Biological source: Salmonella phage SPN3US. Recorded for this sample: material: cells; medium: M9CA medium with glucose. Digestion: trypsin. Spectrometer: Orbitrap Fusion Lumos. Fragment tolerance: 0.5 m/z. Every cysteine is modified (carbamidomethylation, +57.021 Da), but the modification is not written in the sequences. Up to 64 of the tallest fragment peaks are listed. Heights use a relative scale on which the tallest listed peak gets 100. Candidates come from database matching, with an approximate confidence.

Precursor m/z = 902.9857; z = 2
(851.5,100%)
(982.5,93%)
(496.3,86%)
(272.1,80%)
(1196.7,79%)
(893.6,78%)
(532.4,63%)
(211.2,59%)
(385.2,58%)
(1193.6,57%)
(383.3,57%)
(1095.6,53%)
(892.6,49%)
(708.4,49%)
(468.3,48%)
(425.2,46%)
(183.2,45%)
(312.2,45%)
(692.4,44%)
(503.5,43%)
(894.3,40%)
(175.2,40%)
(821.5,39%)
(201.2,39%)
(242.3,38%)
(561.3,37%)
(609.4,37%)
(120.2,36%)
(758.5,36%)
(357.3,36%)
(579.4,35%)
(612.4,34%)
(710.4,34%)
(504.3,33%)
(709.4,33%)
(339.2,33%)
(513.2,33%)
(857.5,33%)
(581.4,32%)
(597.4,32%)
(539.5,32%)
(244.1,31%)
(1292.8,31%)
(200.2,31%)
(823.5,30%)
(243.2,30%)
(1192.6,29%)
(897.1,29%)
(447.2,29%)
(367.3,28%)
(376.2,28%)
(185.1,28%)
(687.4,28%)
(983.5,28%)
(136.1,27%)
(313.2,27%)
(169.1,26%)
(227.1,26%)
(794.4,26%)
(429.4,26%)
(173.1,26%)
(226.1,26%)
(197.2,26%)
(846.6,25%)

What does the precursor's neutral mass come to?
With 1.00728 as the proton mass, (m/z − 1.00728) × 2 = 1803.957 Da.

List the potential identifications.
LPVDALTLMGFDFPLR (confident)

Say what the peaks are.
175.2,y1
385.2,y3
532.4,y4
794.4,y6
851.5,y7
982.5,y8
1095.6,y9
1196.7,y10
846.6,y15 2+
211.2,b2
425.2,b4
496.3,b5
609.4,b6
710.4,b7
823.5,b8
367.3,y3-H2O
692.4,b7-H2O
183.2,a2
468.3,a5
581.4,a6
894.3,precursor-H2O 2+
120.2,Imm-F
983.5,y8 iso1

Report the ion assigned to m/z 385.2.
m/z 385.2 is assigned as y3, that is, the last 3 residues (PLR), charge 1+.

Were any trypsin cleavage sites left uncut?
Zero missed sites.

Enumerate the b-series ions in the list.
b2, b4, b5, b6, b7 and b8.

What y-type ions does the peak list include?
y1, y3, y4, y6, y7, y8, y9, y10 and y15.